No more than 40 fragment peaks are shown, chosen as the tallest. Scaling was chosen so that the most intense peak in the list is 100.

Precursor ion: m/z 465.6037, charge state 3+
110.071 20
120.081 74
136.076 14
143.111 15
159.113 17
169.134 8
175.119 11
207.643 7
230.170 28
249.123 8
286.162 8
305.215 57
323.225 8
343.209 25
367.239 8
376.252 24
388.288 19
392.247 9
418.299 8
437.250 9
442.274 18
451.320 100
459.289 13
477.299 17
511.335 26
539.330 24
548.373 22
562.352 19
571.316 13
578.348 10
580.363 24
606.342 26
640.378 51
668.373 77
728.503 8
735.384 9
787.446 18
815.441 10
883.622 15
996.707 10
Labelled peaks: 451.320 -> y1 +K[+304.2071] | 580.363 -> y2 +E | 343.209 -> b3 +SVR | 539.330 -> b5 +PV | 668.373 -> b6 +E | 815.441 -> b7 +F | 562.352 -> y2-H2O | 159.113 -> a2 | 511.335 -> a5 | 640.378 -> a6 | 787.446 -> a7 | 120.081 -> F immonium | 305.215 -> intact tag
Likeliest peptide: SVRPVEFEK[+304.2071]
Assignment confidence: 99%
Alternative assignments: none
Modifications: a TMTpro tag on K9; Chemical formula: C57[13C]7H104N14[15N]2O18; Monoisotopic mass: 1393.7890 Da; Precursor mass error: +0.2 ppm; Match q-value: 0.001; Taxon: Mus musculus; Residues the ladder does not order: S1-R3, P4-V5

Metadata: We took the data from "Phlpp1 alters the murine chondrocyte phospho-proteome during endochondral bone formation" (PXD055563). The sample was obtained from Mus musculus. The protein sample was treated with trypsin for digestion. Instrument used: Orbitrap Fusion Lumos.